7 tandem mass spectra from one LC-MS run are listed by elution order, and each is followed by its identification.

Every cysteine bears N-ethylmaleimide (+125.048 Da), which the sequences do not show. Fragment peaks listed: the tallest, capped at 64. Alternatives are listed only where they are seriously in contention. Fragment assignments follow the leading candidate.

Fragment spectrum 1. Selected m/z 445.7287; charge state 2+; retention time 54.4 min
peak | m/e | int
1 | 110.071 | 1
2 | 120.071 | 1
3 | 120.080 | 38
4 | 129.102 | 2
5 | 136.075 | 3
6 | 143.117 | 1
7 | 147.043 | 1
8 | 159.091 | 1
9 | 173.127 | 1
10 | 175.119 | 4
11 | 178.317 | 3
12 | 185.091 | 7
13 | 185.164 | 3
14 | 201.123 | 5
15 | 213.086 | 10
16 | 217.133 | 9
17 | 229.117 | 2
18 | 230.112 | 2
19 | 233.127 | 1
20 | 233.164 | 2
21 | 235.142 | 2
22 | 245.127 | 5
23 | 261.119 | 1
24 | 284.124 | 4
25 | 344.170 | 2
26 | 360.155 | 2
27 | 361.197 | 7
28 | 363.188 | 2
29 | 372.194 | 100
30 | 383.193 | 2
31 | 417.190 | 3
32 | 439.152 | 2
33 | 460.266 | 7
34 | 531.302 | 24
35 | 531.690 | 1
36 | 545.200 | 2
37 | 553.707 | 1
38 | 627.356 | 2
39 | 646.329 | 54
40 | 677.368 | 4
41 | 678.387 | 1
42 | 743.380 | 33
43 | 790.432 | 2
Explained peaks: 175.119 is y1; 361.197 is y2; 460.266 is y3; 531.302 is y4; 646.329 is y5; 743.380 is y6; 372.194 is y6^2+; 245.127 is b2; 360.155 is b3; 344.170 is y2-17; 363.188 is y6-18^2+; 217.133 is a2; 185.091 is PD-28 internal; 213.086 is PD internal; 284.124 is PDA internal; 383.193 is PDAV internal; 120.080 is imm. F; 159.091 is imm. W
Call: FPDAVWR, probability 99%
Modified residues: none
Monoisotopic mass: 889.4446 Da
Intensity explained: 87%
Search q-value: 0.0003
Measured neutral mass: 889.443 Da

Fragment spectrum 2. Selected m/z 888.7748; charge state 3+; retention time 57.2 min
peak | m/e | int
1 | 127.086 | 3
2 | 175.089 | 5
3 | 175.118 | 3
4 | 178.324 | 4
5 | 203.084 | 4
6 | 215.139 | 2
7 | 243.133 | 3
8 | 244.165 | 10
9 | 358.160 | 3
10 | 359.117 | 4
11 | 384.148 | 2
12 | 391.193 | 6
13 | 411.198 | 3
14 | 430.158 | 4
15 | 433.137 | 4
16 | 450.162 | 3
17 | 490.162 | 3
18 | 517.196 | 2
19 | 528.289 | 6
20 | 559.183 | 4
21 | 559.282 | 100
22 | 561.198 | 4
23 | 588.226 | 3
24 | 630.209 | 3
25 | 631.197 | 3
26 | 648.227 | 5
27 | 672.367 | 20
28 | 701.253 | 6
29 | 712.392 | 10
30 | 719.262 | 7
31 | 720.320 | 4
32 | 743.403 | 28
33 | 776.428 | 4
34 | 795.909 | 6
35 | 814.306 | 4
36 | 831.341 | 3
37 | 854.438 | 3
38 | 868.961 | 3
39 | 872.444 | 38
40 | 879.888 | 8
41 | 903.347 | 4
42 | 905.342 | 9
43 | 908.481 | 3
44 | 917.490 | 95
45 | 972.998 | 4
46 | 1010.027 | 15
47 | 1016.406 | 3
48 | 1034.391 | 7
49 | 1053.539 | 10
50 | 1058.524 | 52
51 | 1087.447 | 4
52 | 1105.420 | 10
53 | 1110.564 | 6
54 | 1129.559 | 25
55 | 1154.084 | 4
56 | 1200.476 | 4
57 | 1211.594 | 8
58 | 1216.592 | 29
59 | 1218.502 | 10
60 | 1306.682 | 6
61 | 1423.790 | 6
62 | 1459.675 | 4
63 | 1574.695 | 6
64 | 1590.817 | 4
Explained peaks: 244.165 is y2; 528.289 is y4; 1423.790 is y12; 712.392 is y12^2+; 776.428 is y13^2+; 868.961 is y15^2+; 917.490 is y16^2+; 1010.027 is y18^2+; 1053.539 is y19^2+; 1110.564 is y20^2+; 1154.084 is y21^2+; 1211.594 is y22^2+; 243.133 is b2; 358.160 is b3; 831.341 is b8; 908.481 is y16-18^2+; 972.998 is y17-17^2+; 215.139 is a2; 411.198 is QPGQ internal
Call: IEDSNSGQPGQQPFLAVRPDFHPK, probability 90%
Modified residues: none
Monoisotopic mass: 2663.3092 Da
Intensity explained: 30%
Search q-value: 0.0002
Measured neutral mass: 2663.303 Da
Probable co-eluting peptide: AMDDQSAWEALPASER (2+, m/z 888.89): 175.118 is y1; 203.084 is b2; 391.193 is y3; 433.137 is b4; 559.282 is y5; 561.198 is b5; 648.227 is b6; 672.367 is y6; 719.262 is b7; 743.403 is y7; 872.444 is y8; 905.342 is b8; 1034.391 is b9; 1058.524 is y9; 1105.420 is b10; 1129.559 is y10; 1216.592 is y11; 1218.502 is b11; 1459.675 is y13; 1574.695 is y14

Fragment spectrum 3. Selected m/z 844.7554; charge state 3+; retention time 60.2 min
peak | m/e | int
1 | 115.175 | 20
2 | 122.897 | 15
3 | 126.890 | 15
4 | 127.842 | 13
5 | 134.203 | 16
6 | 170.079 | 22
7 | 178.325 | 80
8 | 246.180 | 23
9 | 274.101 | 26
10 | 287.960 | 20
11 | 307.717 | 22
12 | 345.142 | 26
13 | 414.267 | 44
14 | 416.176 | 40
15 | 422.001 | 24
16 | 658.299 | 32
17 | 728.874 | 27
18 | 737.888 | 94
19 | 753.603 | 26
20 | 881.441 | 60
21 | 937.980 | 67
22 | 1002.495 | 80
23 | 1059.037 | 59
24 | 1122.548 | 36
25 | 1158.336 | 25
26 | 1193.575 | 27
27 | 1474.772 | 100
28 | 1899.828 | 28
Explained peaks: 246.180 is y2; 414.267 is y4; 1122.548 is y11; 1193.575 is y12; 1474.772 is y15; 737.888 is y15^2+; 881.441 is y18^2+; 937.980 is y19^2+; 1002.495 is y20^2+; 1059.037 is y21^2+; 274.101 is b3; 345.142 is b4; 416.176 is b5; 658.299 is b7; 728.874 is y15-18^2+
Call: ASDAALEIDTAPLAADHANEAAPAVK, probability 90%
Modified residues: none
Monoisotopic mass: 2531.2504 Da
Intensity explained: 70%
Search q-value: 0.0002
Measured neutral mass: 2531.244 Da

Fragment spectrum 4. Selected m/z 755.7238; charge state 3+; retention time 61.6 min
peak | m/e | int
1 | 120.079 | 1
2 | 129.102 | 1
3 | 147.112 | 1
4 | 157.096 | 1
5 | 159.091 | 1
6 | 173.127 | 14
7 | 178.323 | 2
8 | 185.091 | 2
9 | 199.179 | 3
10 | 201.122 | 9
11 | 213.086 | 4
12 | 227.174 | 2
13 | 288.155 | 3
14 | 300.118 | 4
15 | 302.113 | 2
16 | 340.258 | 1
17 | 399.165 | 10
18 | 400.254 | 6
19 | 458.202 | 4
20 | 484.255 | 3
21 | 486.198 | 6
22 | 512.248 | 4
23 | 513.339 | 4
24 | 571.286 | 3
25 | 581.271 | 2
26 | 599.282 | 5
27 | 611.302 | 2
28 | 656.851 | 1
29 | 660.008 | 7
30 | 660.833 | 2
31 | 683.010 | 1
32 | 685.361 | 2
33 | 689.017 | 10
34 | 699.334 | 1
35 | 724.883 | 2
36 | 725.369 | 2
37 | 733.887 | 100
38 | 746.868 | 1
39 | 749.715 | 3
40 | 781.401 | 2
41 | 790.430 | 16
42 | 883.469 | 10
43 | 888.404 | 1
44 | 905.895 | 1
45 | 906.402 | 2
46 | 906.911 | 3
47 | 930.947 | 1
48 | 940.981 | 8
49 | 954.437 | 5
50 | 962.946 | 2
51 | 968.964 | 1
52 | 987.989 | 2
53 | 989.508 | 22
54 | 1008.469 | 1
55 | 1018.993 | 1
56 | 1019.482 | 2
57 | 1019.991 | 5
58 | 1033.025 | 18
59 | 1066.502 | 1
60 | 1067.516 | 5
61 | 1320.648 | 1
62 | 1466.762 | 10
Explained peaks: 147.112 is y1; 400.254 is y4; 513.339 is y5; 656.851 is y13^2+; 685.361 is y14^2+; 1466.762 is y15; 733.887 is y15^2+; 790.430 is y16^2+; 883.469 is y17^2+; 940.981 is y18^2+; 989.508 is y19^2+; 660.008 is y19^3+; 1033.025 is y20^2+; 689.017 is y20^3+; 201.122 is b2; 288.155 is b3; 129.102 is y1-18; 724.883 is y15-18^2+; 725.369 is y15-17^2+; 746.868 is b15-17^2+; 173.127 is a2; 749.715 is parent-18^3+; 157.096 is GV internal; 185.091 is SP internal; 213.086 is PD internal; 300.118 is SPD internal; 302.113 is DW internal; 399.165 is PDW internal; 486.198 is SPDW internal; 512.248 is PDWI internal; 159.091 is imm. W
Call: TVSPDWIPGTGANGRQDLPGVK, probability 99%
Modified residues: none
Monoisotopic mass: 2264.1549 Da
Intensity explained: 81%
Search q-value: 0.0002
Measured neutral mass: 2264.150 Da

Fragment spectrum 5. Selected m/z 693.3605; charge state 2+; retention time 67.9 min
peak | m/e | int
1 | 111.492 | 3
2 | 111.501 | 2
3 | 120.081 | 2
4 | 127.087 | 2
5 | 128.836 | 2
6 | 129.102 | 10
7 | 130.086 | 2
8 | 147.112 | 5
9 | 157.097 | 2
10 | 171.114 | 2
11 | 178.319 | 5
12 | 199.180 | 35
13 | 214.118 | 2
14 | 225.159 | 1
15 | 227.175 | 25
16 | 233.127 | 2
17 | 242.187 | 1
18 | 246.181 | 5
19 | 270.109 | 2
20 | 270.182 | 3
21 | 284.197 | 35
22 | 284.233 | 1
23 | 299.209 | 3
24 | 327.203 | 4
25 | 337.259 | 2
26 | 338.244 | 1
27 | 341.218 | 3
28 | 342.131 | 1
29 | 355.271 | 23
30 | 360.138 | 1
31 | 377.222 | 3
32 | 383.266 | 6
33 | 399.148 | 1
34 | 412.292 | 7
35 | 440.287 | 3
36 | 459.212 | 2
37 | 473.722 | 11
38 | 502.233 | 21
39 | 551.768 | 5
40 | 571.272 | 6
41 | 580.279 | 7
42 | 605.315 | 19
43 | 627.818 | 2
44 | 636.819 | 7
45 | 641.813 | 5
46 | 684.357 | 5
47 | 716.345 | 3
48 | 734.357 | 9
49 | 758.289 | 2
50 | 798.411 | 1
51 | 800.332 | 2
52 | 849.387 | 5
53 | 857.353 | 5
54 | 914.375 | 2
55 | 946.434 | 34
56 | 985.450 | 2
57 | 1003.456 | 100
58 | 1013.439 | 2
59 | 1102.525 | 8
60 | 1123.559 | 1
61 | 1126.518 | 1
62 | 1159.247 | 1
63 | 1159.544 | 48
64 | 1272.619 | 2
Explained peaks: 147.112 is y1; 246.181 is y2; 377.222 is y3; 605.315 is y5; 734.357 is y6; 849.387 is y7; 946.434 is y8; 473.722 is y8^2+; 1003.456 is y9; 502.233 is y9^2+; 1102.525 is y10; 551.768 is y10^2+; 1159.544 is y11; 580.279 is y11^2+; 1272.619 is y12; 636.819 is y12^2+; 227.175 is b2; 284.197 is b3; 383.266 is b4; 440.287 is b5; 129.102 is y1-18; 130.086 is y1-17; 716.345 is y6-18; 985.450 is y9-18; 571.272 is y11-18^2+; 627.818 is y12-18^2+; 199.180 is a2; 355.271 is a4; 412.292 is a5; 684.357 is parent-18^2+; 157.097 is GV internal; 171.114 is LG internal; 214.118 is GVG internal; 270.109 is GPD internal; 270.182 is LGV internal; 327.203 is LGVG internal; 342.131 is PDE internal; 360.138 is PMM internal; 399.148 is GPDE internal; 459.212 is PMMV internal
Call: LLGVGPDEPMMVK, probability 99%
Modified residues: none
Monoisotopic mass: 1384.7094 Da
Intensity explained: 90%
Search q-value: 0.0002
Measured neutral mass: 1384.706 Da

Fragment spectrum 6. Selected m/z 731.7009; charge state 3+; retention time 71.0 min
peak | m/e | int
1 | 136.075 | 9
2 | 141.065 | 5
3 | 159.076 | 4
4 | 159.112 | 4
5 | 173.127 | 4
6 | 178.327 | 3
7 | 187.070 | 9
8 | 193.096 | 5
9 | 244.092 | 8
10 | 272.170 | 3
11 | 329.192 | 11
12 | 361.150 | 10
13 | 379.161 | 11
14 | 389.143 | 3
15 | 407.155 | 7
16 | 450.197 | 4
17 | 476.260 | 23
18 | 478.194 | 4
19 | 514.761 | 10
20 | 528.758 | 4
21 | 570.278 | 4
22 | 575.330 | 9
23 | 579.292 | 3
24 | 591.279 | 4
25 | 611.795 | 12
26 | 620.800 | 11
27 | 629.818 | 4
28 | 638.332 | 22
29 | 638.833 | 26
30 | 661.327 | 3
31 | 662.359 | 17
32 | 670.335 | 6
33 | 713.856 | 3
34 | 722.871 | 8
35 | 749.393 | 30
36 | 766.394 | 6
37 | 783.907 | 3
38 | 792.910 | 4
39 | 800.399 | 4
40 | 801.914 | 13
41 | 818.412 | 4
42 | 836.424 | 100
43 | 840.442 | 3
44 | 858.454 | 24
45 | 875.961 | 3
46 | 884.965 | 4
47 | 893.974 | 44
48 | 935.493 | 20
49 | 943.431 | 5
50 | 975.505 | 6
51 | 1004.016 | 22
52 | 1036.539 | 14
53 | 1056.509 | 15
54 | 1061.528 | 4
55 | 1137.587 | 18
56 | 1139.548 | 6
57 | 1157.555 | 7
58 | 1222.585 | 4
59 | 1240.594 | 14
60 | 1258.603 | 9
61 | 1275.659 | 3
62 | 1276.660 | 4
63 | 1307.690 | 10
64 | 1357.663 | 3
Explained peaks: 272.170 is y2; 329.192 is y3; 476.260 is y4; 575.330 is y5; 662.359 is y6; 749.393 is y7; 836.424 is y8; 935.493 is y9; 1036.539 is y10; 1137.587 is y11; 1307.690 is y13; 766.394 is y15^2+; 801.914 is y16^2+; 858.454 is y17^2+; 893.974 is y18^2+; 975.505 is y19^2+; 1004.016 is y20^2+; 1061.528 is y21^2+; 187.070 is b2; 244.092 is b3; 407.155 is b4; 478.194 is b5; 591.279 is b6; 943.431 is b10; 1056.509 is b11; 528.758 is b11^2+; 1157.555 is b12; 1258.603 is b13; 1357.663 is b14; 818.412 is y8-18; 792.910 is y16-18^2+; 884.965 is y18-18^2+; 389.143 is b4-18; 1139.548 is b12-18; 570.278 is b12-18^2+; 1240.594 is b13-18; 620.800 is b13-18^2+; 670.335 is b14-18^2+; 713.856 is b15-18^2+; 159.076 is a2; 379.161 is a4; 450.197 is a5; 136.075 is imm. Y
Call: ADGYALASHGLTTVSSSVFGPR, probability 99%
Modified residues: none
Monoisotopic mass: 2192.0862 Da
Intensity explained: 79%
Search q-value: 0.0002
Measured neutral mass: 2192.081 Da

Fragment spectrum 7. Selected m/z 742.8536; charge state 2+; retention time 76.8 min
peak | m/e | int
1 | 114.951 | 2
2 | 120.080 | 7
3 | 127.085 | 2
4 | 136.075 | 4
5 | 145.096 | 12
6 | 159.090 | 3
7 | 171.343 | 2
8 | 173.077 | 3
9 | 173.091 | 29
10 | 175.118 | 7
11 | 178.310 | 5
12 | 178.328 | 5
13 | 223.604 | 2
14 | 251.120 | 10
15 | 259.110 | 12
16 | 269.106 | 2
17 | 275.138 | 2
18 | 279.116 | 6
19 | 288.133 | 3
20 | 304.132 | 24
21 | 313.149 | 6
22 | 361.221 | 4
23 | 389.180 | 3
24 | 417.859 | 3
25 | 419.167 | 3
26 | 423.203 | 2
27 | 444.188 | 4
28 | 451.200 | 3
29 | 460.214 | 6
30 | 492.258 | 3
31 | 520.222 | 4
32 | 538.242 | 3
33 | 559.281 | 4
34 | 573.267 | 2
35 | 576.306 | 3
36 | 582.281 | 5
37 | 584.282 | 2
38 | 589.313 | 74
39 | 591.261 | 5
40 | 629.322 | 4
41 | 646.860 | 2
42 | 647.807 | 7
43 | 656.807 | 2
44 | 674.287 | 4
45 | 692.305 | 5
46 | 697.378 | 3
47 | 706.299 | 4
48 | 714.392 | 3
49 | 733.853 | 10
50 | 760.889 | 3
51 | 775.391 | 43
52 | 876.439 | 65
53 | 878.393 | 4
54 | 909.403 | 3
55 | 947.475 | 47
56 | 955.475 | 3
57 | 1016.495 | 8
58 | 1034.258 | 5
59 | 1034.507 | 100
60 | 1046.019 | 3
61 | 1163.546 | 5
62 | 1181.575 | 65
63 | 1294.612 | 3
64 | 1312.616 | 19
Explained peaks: 175.118 is y1; 361.221 is y3; 492.258 is y4; 589.313 is y5; 775.391 is y6; 876.439 is y7; 947.475 is y8; 1034.507 is y9; 1181.575 is y10; 1312.616 is y11; 656.807 is y11^2+; 173.091 is b2; 304.132 is b3; 451.200 is b4; 1016.495 is y9-18; 582.281 is y10-18^2+; 1294.612 is y11-18; 647.807 is y11-18^2+; 520.222 is b5-18; 591.261 is b6-18; 692.305 is b7-18; 878.393 is b8-18; 145.096 is a2; 423.203 is a4; 733.853 is parent-18^2+; 251.120 is MF-28 internal; 279.116 is MF internal; 288.133 is TW internal; 120.080 is imm. F; 159.090 is imm. W
Call: TAMFSATWPMSVR, probability 99%
Modified residues: none
Monoisotopic mass: 1483.6952 Da
Intensity explained: 83%
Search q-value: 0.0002
Measured neutral mass: 1483.693 Da

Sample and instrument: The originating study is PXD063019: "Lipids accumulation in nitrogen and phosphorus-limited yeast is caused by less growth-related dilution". Organisms in this study: Yarrowia lipolytica and Rhodotorula toruloides. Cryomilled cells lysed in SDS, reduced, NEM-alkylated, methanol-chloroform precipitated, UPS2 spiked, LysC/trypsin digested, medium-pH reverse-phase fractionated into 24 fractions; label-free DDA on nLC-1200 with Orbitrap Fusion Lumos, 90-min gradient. Recorded for this sample: strain: IFO0880; material: cells; method: label-free data-dependent acquisition, Orbitrap Fusion Lumos. Cleavage enzyme: trypsin. The technique used to fragment the peptides was HCD.